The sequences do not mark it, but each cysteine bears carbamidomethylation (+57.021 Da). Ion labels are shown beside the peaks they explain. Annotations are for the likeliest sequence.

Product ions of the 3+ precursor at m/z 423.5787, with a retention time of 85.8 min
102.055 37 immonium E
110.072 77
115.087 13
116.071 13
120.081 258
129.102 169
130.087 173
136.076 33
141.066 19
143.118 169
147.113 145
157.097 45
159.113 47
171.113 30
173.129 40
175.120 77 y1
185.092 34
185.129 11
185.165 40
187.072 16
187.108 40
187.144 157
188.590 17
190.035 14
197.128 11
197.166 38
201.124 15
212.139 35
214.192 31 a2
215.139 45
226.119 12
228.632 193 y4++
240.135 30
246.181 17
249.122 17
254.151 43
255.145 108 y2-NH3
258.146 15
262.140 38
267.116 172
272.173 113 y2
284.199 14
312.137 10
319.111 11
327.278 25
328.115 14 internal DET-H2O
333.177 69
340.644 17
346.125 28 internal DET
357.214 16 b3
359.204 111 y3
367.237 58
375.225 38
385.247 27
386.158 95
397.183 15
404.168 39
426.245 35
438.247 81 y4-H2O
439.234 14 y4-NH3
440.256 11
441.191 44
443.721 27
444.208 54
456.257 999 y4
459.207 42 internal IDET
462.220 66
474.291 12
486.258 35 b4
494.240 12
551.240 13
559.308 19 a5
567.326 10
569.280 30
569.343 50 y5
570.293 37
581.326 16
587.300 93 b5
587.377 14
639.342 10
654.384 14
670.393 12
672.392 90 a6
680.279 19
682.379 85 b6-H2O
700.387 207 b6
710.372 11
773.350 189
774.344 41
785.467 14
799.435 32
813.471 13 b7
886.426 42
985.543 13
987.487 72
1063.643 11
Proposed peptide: KIDETLLPSPR
P(correct): 99%
Modifications: none
Molecular formula: C56H97N15O18
Error: +0.5 ppm
Share of listed intensity explained: 42%
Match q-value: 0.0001
Protein: Oxygen-independent coproporphyrinogen III oxidase (hemN, Q9ZLH0)
Residues: 256-266
Neutral mass: 1267.714 Da
Probable second peptide in the scan: HEHFELVLDK, 3+, precursor 422.89. Ions: y1 at 147.113 | y2 at 262.140 | y3 at 375.225 | b3 at 404.168 | y4 at 474.291 | b4 at 551.240 | y5 at 587.377 | b5 at 680.279

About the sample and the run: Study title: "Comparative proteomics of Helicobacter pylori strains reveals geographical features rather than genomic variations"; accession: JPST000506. Enzyme: trypsin.